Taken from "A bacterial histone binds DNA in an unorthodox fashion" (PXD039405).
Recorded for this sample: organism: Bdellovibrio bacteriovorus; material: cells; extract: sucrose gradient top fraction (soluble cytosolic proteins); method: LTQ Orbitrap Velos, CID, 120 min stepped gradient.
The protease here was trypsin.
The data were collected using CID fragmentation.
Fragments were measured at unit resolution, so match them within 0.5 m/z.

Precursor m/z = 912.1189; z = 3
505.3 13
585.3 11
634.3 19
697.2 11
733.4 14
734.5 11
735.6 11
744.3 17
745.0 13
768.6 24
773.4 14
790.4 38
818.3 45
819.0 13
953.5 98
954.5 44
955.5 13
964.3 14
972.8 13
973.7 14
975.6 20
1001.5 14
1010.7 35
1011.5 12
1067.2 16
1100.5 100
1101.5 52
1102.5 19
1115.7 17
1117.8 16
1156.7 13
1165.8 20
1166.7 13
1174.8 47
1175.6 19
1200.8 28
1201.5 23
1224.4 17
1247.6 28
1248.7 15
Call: VGMVNTLAK(+57.02)SEEGNFFYGVEVASTK
Estimated probability: 0.70
Precursor neutral mass: 2733.335 Da
Explained peaks: y10+ = 1100.5 | y9+ = 953.5 | y10+ isotope = 1101.5 | y21++ = 1174.8 | b15++ = 818.3 | y9+ isotope = 954.5 | y8+ = 790.4 | y18++ = 1010.7 | b22++ = 1200.8 | y11+ = 1247.6 | y6+ = 634.3 | y22++ = 1224.4 | b20++ = 1115.7 | b14++ = 744.3 | y19++ = 1067.2 | y20++ = 1117.8 | y11+ isotope = 1248.7 | b18++ or y18-H2O++ = 1001.5 | y7+ = 733.4 | y8-NH3+ = 773.4 | y5+ = 505.3 | b6-NH3+ or b11-H2O++ = 585.3 | b14-H2O++ = 735.6